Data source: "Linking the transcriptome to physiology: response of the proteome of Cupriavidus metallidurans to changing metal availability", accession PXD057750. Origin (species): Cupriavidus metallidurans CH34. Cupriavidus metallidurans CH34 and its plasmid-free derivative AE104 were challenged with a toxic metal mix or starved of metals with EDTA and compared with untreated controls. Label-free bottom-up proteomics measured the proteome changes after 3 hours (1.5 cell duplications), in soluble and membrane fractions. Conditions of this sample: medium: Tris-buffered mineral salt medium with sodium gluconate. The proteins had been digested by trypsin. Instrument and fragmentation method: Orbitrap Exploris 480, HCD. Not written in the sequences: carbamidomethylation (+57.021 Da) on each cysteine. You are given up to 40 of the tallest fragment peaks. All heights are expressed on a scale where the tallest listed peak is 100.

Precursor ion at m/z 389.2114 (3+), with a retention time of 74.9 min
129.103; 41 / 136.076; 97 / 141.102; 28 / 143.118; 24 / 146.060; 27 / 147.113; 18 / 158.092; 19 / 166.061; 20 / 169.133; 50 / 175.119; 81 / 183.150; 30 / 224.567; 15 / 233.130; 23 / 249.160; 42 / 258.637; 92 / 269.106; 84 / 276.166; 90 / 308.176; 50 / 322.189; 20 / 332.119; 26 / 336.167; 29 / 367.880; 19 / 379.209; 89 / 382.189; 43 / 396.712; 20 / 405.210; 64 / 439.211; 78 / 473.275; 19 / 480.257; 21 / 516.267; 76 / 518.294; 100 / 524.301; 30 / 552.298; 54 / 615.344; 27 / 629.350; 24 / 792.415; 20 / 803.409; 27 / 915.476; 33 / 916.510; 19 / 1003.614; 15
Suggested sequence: M[Oxidation]LLYLHGFR
Certainty: 99%
Chemical formula: C55H84N14O12S
Theoretical neutral mass: 1164.6114 Da
Cleavages seen: 6 of 8
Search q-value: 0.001
From protein: Esterase (Rmet_3059, Q1LIU5)
Position in protein: 1-9
Organism: Cupriavidus metallidurans
Explained peaks: 136.076 = immonium Y, 258.637 = y4++, 379.209 = y3, 175.119 = y1, 516.267 = y4, 629.350 = y5, 233.130 = a2, 396.712 = y6++, 322.189 = y2, 792.415 = y6, 158.092 = y1-NH3, 473.275 = b4-CH4SO, 367.880 = prec-CH4SO+++